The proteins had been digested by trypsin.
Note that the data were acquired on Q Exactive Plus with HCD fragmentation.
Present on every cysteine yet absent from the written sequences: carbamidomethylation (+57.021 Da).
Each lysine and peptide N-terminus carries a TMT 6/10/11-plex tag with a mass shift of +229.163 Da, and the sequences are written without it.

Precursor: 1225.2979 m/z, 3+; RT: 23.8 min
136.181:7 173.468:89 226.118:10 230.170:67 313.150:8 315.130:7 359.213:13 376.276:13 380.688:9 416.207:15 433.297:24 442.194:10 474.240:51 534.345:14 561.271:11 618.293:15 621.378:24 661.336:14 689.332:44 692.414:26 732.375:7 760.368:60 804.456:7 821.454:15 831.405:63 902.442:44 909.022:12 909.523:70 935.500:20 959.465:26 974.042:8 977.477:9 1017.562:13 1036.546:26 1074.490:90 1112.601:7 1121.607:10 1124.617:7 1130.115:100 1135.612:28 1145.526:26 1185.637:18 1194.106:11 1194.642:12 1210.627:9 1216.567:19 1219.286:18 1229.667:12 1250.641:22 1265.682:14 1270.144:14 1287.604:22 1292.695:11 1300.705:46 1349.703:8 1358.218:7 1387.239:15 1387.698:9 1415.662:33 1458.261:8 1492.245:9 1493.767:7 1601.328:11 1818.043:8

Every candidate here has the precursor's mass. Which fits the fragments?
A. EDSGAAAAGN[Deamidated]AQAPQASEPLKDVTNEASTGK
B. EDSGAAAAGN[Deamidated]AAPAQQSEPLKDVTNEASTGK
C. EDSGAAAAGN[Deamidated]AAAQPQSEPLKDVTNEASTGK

(C)
b and y ion matches: 29 for A, 31 for B and 34 for C.

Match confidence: 99%
Fragment matches: 376.276 [y1 +K], 433.297 [y2 +G], 534.345 [y3 +T], 621.378 [y4 +S], 692.414 [y5 +A], 821.454 [y6 +E], 935.500 [y7 +N], 1036.546 [y8 +T], 1135.612 [y9 +V], 1250.641 [y10 +D], 804.456 [y11(2+) +K], 1818.043 [y13 +PL], 909.523 [y13(2+)], 974.042 [y14(2+) +E], 1017.562 [y15(2+) +S], 1130.115 [y17(2+) +PQ], 1229.667 [y19(2+) +AQ], 1300.705 [y21(2+) +AA], 1358.218 [y22(2+) +N[Deamidated]], 359.213 [b1 +E], 474.240 [b2 +D], 561.271 [b3 +S], 618.293 [b4 +G], 689.332 [b5 +A], 760.368 [b6 +A], 831.405 [b7 +A], 902.442 [b8 +A], 959.465 [b9 +G], 1074.490 [b10 +N[Deamidated]], 1145.526 [b11 +A], 1216.567 [b12 +A], 1287.604 [b13 +A], 1415.662 [b14 +Q], 1270.144 [b22(2+)], 1121.607 [y17-NH3(2+)], 1185.637 [y18-NH3(2+)], 1349.703 [y22-NH3(2+)], 661.336 [a5], 732.375 [a6], 1219.286 [prec-H2O(3+)], 226.118 [internal-QP], 313.150 [internal-PQS], 315.130 [internal-NEA], 442.194 [internal-PQSE], 230.170 [tag ion]